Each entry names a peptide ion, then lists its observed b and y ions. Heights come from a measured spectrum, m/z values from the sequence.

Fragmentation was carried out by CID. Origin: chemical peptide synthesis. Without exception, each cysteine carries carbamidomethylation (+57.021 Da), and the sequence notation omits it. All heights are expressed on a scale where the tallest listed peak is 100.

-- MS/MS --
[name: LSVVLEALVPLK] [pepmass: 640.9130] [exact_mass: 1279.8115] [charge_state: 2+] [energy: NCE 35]
| Peak | peak_mz | Height [%] | Annotation |
| :-: | :-: | :-: | :-: |
| 1 | 357.250 | 100 | y3 |
| 2 | 456.318 | 87 | y4 |
| 3 | 924.576 | 75 | b9 |
| 4 | 825.508 | 47 | b8 |
| 5 | 882.566 | 17 | y8 |
| 6 | 769.482 | 12 | y7 |
| 7 | 584.371 | 11 | y11++ |
| 8 | 512.344 | 9 | b5 |
| 9 | 1134.713 | 9 | b11 |
| 10 | 712.424 | 9 | b7 |
| 11 | 569.402 | 9 | y5 |
| 12 | 1080.703 | 5 | y10 |
| 13 | 260.197 | 5 | y2 |
| 14 | 399.260 | 4 | b4 |
| 15 | 981.634 | 4 | y9 |
| 16 | 540.855 | 3 | y10++ |
| 17 | 300.192 | 3 | b3 |
| 18 | 1021.629 | 3 | b10 |
| 19 | 1167.735 | 2 | y11 |
| 20 | 385.245 | 1 | y7++ |
| 21 | 641.387 | 1 | b6 |

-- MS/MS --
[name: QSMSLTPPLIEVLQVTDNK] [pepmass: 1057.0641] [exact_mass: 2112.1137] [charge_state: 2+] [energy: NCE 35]
| Peak | peak_mz | Height [%] | Annotation |
| :-: | :-: | :-: | :-: |
| 1 | 1465.826 | 100 | y13 |
| 2 | 1566.874 | 18 | y14 |
| 3 | 733.417 | 14 | y13++ |
| 4 | 1045.552 | 6 | y9 |
| 5 | 1368.773 | 5 | y12 |
| 6 | 648.302 | 5 | b6 |
| 7 | 817.441 | 4 | y7 |
| 8 | 1158.636 | 4 | y10 |
| 9 | 916.510 | 3 | y8 |
| 10 | 477.230 | 3 | y4 |
| 11 | 993.035 | 3 | y18++ |
| 12 | 704.357 | 2 | y6 |
| 13 | 1766.990 | 2 | y16 |
| 14 | 576.299 | 2 | y5 |
| 15 | 1636.898 | 2 | b15 |
| 16 | 783.940 | 2 | y14++ |
| 17 | 1679.958 | 2 | y15 |
| 18 | 1852.973 | 2 | b17 |
| 19 | 1296.687 | 2 | b12 |
| 20 | 955.492 | 1 | b9 |
| 21 | 1537.829 | 1 | b14 |
| 22 | 1409.771 | 1 | b13 |
| 23 | 949.519 | 1 | y17++ |
| 24 | 1197.618 | 1 | b11 |
| 25 | 547.254 | 1 | b5 |
| 26 | 1271.721 | 1 | y11 |
| 27 | 1068.576 | 1 | b10 |
| 28 | 1737.946 | 1 | b16 |
| 29 | 434.170 | 1 | b4 |
| 30 | 842.408 | 1 | b8 |
| 31 | 347.138 | 1 | b3 |
| 32 | 376.183 | 1 | y3 |
| 33 | 883.999 | 1 | y16++ |
| 34 | 745.355 | 1 | b7 |
| 35 | 840.483 | 1 | y15++ |
| 36 | 1898.030 | 1 | y17 |
| 37 | 684.890 | 1 | y12++ |
| 38 | 1967.015 | 1 | b18 |
| 39 | 523.280 | 1 | y9++ |
| 40 | 1985.062 | 1 | y18 |

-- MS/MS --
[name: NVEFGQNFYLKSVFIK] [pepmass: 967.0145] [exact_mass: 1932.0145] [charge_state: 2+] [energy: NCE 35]
| Peak | peak_mz | Height [%] | Annotation |
| :-: | :-: | :-: | :-: |
| 1 | 795.938 | 100 | y13++ |
| 2 | 860.459 | 89 | y14++ |
| 3 | 936.421 | 56 | b8 |
| 4 | 1258.719 | 38 | y10 |
| 5 | 1443.799 | 36 | y12 |
| 6 | 593.366 | 33 | y5 |
| 7 | 721.461 | 32 | y6 |
| 8 | 834.545 | 31 | y7 |
| 9 | 722.403 | 29 | y12++ |
| 10 | 997.608 | 29 | y8 |
| 11 | 1144.677 | 26 | y9 |
| 12 | 1590.868 | 25 | y13 |
| 13 | 893.962 | 21 | b15++ |
| 14 | 407.265 | 21 | y3 |
| 15 | 1212.568 | 19 | b10 |
| 16 | 1526.764 | 18 | b13 |
| 17 | 343.161 | 15 | b3 |
| 18 | 837.420 | 15 | b14++ |
| 19 | 1673.832 | 15 | b14 |
| 20 | 1099.484 | 13 | b9 |
| 21 | 1386.778 | 12 | y11 |
| 22 | 1719.911 | 12 | y14 |
| 23 | 1786.916 | 11 | b15 |
| 24 | 1427.695 | 9 | b12 |
| 25 | 789.353 | 9 | b7 |
| 26 | 506.334 | 6 | y4 |
| 27 | 693.893 | 6 | y11++ |
| 28 | 675.310 | 6 | b6 |
| 29 | 714.351 | 5 | b12++ |
| 30 | 490.230 | 5 | b4 |
| 31 | 547.251 | 4 | b5 |
| 32 | 763.886 | 4 | b13++ |
| 33 | 1340.663 | 4 | b11 |
| 34 | 629.863 | 3 | y10++ |
| 35 | 499.308 | 1 | y8++ |

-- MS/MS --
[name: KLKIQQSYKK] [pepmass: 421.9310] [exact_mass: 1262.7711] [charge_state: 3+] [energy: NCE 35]
| Peak | peak_mz | Height [%] | Annotation |
| :-: | :-: | :-: | :-: |
| 1 | 568.345 | 100 | y9++ |
| 2 | 559.340 | 58 | b9++ |
| 3 | 511.803 | 19 | y8++ |
| 4 | 147.113 | 15 | y1 |
| 5 | 525.303 | 6 | y4 |
| 6 | 413.761 | 5 | b7++ |
| 7 | 989.578 | 5 | b8 |
| 8 | 495.293 | 5 | b8++ |
| 9 | 391.214 | 4 | y6++ |
| 10 | 242.186 | 4 | b2 |
| 11 | 447.756 | 3 | y7++ |
| 12 | 275.208 | 3 | y2 |
| 13 | 653.362 | 3 | y5 |
| 14 | 438.271 | 3 | y3 |
| 15 | 483.365 | 2 | b4 |
| 16 | 894.504 | 2 | y7 |
| 17 | 370.245 | 1 | b6++ |
| 18 | 370.281 | 1 | b3 |
| 19 | 611.424 | 1 | b5 |
| 20 | 327.184 | 1 | y5++ |
| 21 | 306.216 | 1 | b5++ |
| 22 | 826.515 | 1 | b7 |
| 23 | 739.482 | 1 | b6 |
| 24 | 263.155 | 1 | y4++ |
| 25 | 781.420 | 1 | y6 |
| 26 | 138.108 | 1 | y2++ |

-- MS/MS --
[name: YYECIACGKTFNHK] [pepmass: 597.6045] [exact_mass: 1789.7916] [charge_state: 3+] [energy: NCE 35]
| Peak | peak_mz | Height [%] | Annotation |
| :-: | :-: | :-: | :-: |
| 1 | 732.840 | 100 | y12++ |
| 2 | 668.318 | 23 | y11++ |
| 3 | 814.371 | 19 | y13++ |
| 4 | 588.303 | 13 | y10++ |
| 5 | 327.134 | 11 | b2 |
| 6 | 531.761 | 10 | y9++ |
| 7 | 496.243 | 4 | y8++ |
| 8 | 456.177 | 3 | b3 |
| 9 | 822.850 | 2 | b13++ |
| 10 | 831.447 | 2 | y7 |
| 11 | 646.331 | 2 | y5 |
| 12 | 729.291 | 1 | b5 |
| 13 | 416.227 | 1 | y7++ |
| 14 | 800.328 | 1 | b6 |
| 15 | 616.207 | 1 | b4 |
| 16 | 545.283 | 1 | y4 |
| 17 | 960.359 | 1 | b7 |
| 18 | 774.426 | 1 | y6 |
| 19 | 573.241 | 1 | b9++ |
| 20 | 697.299 | 1 | b11++ |
| 21 | 991.478 | 1 | y8 |
| 22 | 1062.515 | 1 | y9 |
| 23 | 398.215 | 1 | y3 |
| 24 | 623.765 | 1 | b10++ |
| 25 | 387.716 | 1 | y6++ |
| 26 | 754.321 | 1 | b12++ |
| 27 | 323.669 | 1 | y5++ |
| 28 | 284.172 | 1 | y2 |
| 29 | 273.145 | 1 | y4++ |
| 30 | 1175.599 | 1 | y10 |
| 31 | 1017.380 | 1 | b8 |
| 32 | 1145.475 | 1 | b9 |
| 33 | 199.611 | 1 | y3++ |
| 34 | 1246.523 | 1 | b10 |
| 35 | 1507.634 | 1 | b12 |

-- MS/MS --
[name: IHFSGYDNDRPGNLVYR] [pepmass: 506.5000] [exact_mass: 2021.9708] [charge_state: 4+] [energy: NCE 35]
| Peak | peak_mz | Height [%] | Annotation |
| :-: | :-: | :-: | :-: |
| 1 | 338.182 | 100 | y2 |
| 2 | 437.251 | 82 | y3 |
| 3 | 602.315 | 74 | y10++ |
| 4 | 737.329 | 72 | b13++ |
| 5 | 793.871 | 64 | b14++ |
| 6 | 659.829 | 44 | y11++ |
| 7 | 440.221 | 41 | y11+++ |
| 8 | 545.294 | 40 | y9++ |
| 9 | 410.685 | 36 | b7++ |
| 10 | 401.879 | 31 | y10+++ |
| 11 | 651.797 | 31 | b11++ |
| 12 | 487.780 | 31 | y8++ |
| 13 | 542.272 | 30 | b5 |
| 14 | 542.594 | 30 | y14+++ |
| 15 | 705.336 | 24 | b6 |
| 16 | 603.270 | 19 | b10++ |
| 17 | 353.171 | 17 | b6++ |
| 18 | 467.706 | 15 | b8++ |
| 19 | 434.867 | 13 | b11+++ |
| 20 | 491.888 | 11 | b13+++ |
| 21 | 525.220 | 10 | b9++ |
| 22 | 820.362 | 9 | b7 |
| 23 | 219.129 | 8 | y3++ |
| 24 | 550.335 | 8 | y4 |
| 25 | 275.671 | 7 | y4++ |
| 26 | 494.576 | 7 | y12+++ |
| 27 | 680.307 | 5 | b12++ |
| 28 | 485.251 | 5 | b4 |
| 29 | 251.150 | 5 | b2 |
| 30 | 409.730 | 4 | y7++ |
| 31 | 398.219 | 3 | b3 |
| 32 | 453.874 | 3 | b12+++ |
| 33 | 637.303 | 2 | y16+++ |
| 34 | 332.692 | 2 | y5++ |
| 35 | 591.617 | 2 | y15+++ |
| 36 | 616.960 | 2 | b16+++ |
| 37 | 843.405 | 2 | b15++ |
| 38 | 175.119 | 2 | y1 |
| 39 | 664.378 | 2 | y5 |
| 40 | 271.640 | 1 | b5++ |
| 41 | 199.613 | 1 | b3++ |
| 42 | 818.452 | 1 | y7 |
| 43 | 169.595 | 1 | y2++ |
| 44 | 361.203 | 1 | y6++ |
| 45 | 741.360 | 1 | y12++ |
| 46 | 813.387 | 1 | y14++ |
| 47 | 721.399 | 1 | y6 |
| 48 | 325.523 | 1 | y8+++ |
| 49 | 243.129 | 1 | b4++ |
| 50 | 769.871 | 1 | y13++ |

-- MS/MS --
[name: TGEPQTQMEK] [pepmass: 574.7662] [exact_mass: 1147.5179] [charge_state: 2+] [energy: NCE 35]
| Peak | peak_mz | Height [%] | Annotation |
| :-: | :-: | :-: | :-: |
| 1 | 861.413 | 100 | y7 |
| 2 | 431.210 | 63 | y7++ |
| 3 | 288.119 | 21 | b3 |
| 4 | 636.302 | 8 | y5 |
| 5 | 407.196 | 6 | y3 |
| 6 | 1002.420 | 5 | b9 |
| 7 | 495.732 | 4 | y8++ |
| 8 | 535.254 | 4 | y4 |
| 9 | 513.230 | 3 | b5 |
| 10 | 764.361 | 2 | y6 |
| 11 | 990.456 | 2 | y8 |
| 12 | 873.377 | 2 | b8 |
| 13 | 614.278 | 2 | b6 |
| 14 | 742.337 | 2 | b7 |
| 15 | 524.242 | 2 | y9++ |
| 16 | 276.155 | 1 | y2 |
| 17 | 385.172 | 1 | b4 |
| 18 | 1047.478 | 1 | y9 |
| 19 | 382.684 | 1 | y6++ |
| 20 | 159.076 | 1 | b2 |

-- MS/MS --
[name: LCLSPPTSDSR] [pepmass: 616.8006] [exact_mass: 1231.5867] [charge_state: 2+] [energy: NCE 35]
| Peak | peak_mz | Height [%] | Annotation |
| :-: | :-: | :-: | :-: |
| 1 | 759.363 | 100 | y7 |
| 2 | 846.395 | 53 | y8 |
| 3 | 560.259 | 47 | y10++ |
| 4 | 959.479 | 44 | y9 |
| 5 | 474.238 | 43 | b4 |
| 6 | 274.122 | 40 | b2 |
| 7 | 387.206 | 19 | b3 |
| 8 | 262.151 | 9 | y2 |
| 9 | 662.310 | 8 | y6 |
| 10 | 571.291 | 8 | b5 |
| 11 | 464.210 | 5 | y4 |
| 12 | 971.450 | 5 | b9 |
| 13 | 769.391 | 5 | b7 |
| 14 | 380.185 | 4 | y7++ |
| 15 | 377.178 | 4 | y3 |
| 16 | 565.258 | 3 | y5 |
| 17 | 856.423 | 3 | b8 |
| 18 | 480.243 | 3 | y9++ |
| 19 | 1058.482 | 2 | b10 |
| 20 | 668.344 | 1 | b6 |
| 21 | 283.132 | 1 | y5++ |
| 22 | 175.119 | 1 | y1 |

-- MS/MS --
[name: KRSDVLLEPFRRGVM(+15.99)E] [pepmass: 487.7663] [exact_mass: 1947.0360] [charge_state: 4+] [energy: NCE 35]
| Peak | peak_mz | Height [%] | Annotation |
| :-: | :-: | :-: | :-: |
| 1 | 625.322 | 100 | y10++ |
| 2 | 504.258 | 24 | y8++ |
| 3 | 731.398 | 16 | y12++ |
| 4 | 568.779 | 15 | y9++ |
| 5 | 681.864 | 14 | y11++ |
| 6 | 336.508 | 13 | y8+++ |
| 7 | 593.335 | 8 | b10++ |
| 8 | 350.211 | 6 | b6++ |
| 9 | 454.911 | 6 | y11+++ |
| 10 | 244.135 | 5 | b4++ |
| 11 | 607.287 | 5 | y5 |
| 12 | 607.321 | 5 | y15+++ |
| 13 | 471.274 | 5 | b8++ |
| 14 | 455.732 | 4 | y7++ |
| 15 | 285.203 | 4 | b2 |
| 16 | 699.415 | 4 | b6 |
| 17 | 586.331 | 4 | b5 |
| 18 | 417.217 | 3 | y10+++ |
| 19 | 451.186 | 2 | y4 |
| 20 | 293.669 | 2 | b5++ |
| 21 | 406.753 | 2 | b7++ |
| 22 | 271.504 | 1 | b7+++ |
| 23 | 519.801 | 1 | b9++ |
| 24 | 499.960 | 1 | b12+++ |
| 25 | 812.499 | 1 | b7 |
| 26 | 148.060 | 1 | y1 |
| 27 | 295.096 | 1 | y2 |
| 28 | 372.235 | 1 | b3 |
| 29 | 832.427 | 1 | y14++ |
| 30 | 304.147 | 1 | y5++ |
| 31 | 304.157 | 1 | y7+++ |
| 32 | 671.385 | 1 | b11++ |
| 33 | 382.198 | 1 | y6++ |
| 34 | 555.287 | 1 | y14+++ |
| 35 | 196.115 | 1 | b5+++ |
| 36 | 827.481 | 1 | b14++ |
| 37 | 447.926 | 1 | b11+++ |
| 38 | 941.541 | 1 | b8 |
| 39 | 379.522 | 1 | y9+++ |
| 40 | 314.519 | 1 | b8+++ |
| 41 | 233.810 | 1 | b6+++ |
| 42 | 487.934 | 1 | y12+++ |
| 43 | 255.134 | 1 | y6+++ |
| 44 | 749.436 | 1 | b12++ |
| 45 | 143.105 | 1 | b2++ |
| 46 | 487.262 | 1 | b4 |
| 47 | 163.092 | 1 | b4+++ |

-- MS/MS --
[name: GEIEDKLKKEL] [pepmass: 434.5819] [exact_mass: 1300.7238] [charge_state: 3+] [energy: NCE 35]
| Peak | peak_mz | Height [%] | Annotation |
| :-: | :-: | :-: | :-: |
| 1 | 558.337 | 100 | y9++ |
| 2 | 501.795 | 30 | y8++ |
| 3 | 379.760 | 15 | y6++ |
| 4 | 187.071 | 11 | b2 |
| 5 | 585.822 | 6 | b10++ |
| 6 | 521.301 | 2 | b9++ |
| 7 | 300.155 | 2 | b3 |
| 8 | 544.225 | 1 | b5 |
| 9 | 630.419 | 1 | y5 |
| 10 | 132.102 | 1 | y1 |
| 11 | 389.239 | 1 | y3 |
| 12 | 517.334 | 1 | y4 |
| 13 | 261.145 | 1 | y2 |
| 14 | 315.713 | 1 | y5++ |
| 15 | 672.320 | 1 | b6 |
| 16 | 437.274 | 1 | y7++ |
| 17 | 429.198 | 1 | b4 |
| 18 | 873.540 | 1 | y7 |
| 19 | 1002.583 | 1 | y8 |
| 20 | 393.206 | 1 | b7++ |
| 21 | 758.513 | 1 | y6 |
| 22 | 457.253 | 1 | b8++ |
| 23 | 913.499 | 1 | b8 |
| 24 | 785.404 | 1 | b7 |
| 25 | 195.123 | 1 | y3++ |
| 26 | 259.171 | 1 | y4++ |

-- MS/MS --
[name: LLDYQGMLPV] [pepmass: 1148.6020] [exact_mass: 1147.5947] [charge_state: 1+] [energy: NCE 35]
| Peak | peak_mz | Height [%] | Annotation |
| :-: | :-: | :-: | :-: |
| 1 | 934.470 | 100 | b8 |
| 2 | 821.386 | 23 | b7 |
| 3 | 1031.523 | 11 | b9 |
| 4 | 644.344 | 5 | y6 |
| 5 | 690.346 | 3 | b6 |
| 6 | 633.324 | 3 | b5 |
| 7 | 807.407 | 1 | y7 |
| 8 | 516.285 | 1 | y5 |
| 9 | 505.266 | 1 | b4 |
| 10 | 922.434 | 1 | y8 |
| 11 | 1035.518 | 1 | y9 |

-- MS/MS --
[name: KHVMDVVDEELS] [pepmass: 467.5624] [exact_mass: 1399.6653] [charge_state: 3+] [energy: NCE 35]
| Peak | peak_mz | Height [%] | Annotation |
| :-: | :-: | :-: | :-: |
| 1 | 648.319 | 100 | b11++ |
| 2 | 592.246 | 29 | y5 |
| 3 | 591.777 | 26 | b10++ |
| 4 | 355.686 | 6 | b6++ |
| 5 | 710.365 | 3 | b6 |
| 6 | 527.255 | 2 | b9++ |
| 7 | 306.152 | 2 | b5++ |
| 8 | 219.134 | 2 | y2 |
| 9 | 636.792 | 2 | y11++ |
| 10 | 611.297 | 2 | b5 |
| 11 | 365.230 | 2 | b3 |
| 12 | 496.270 | 1 | b4 |
| 13 | 348.177 | 1 | y3 |
| 14 | 691.314 | 1 | y6 |
| 15 | 266.161 | 1 | b2 |
| 16 | 809.434 | 1 | b7 |
| 17 | 477.219 | 1 | y4 |
| 18 | 790.383 | 1 | y7 |
| 19 | 183.118 | 1 | b3++ |
| 20 | 1182.546 | 1 | b10 |
| 21 | 924.461 | 1 | b8 |
| 22 | 1053.503 | 1 | b9 |
| 23 | 905.410 | 1 | y8 |
| 24 | 1036.450 | 1 | y9 |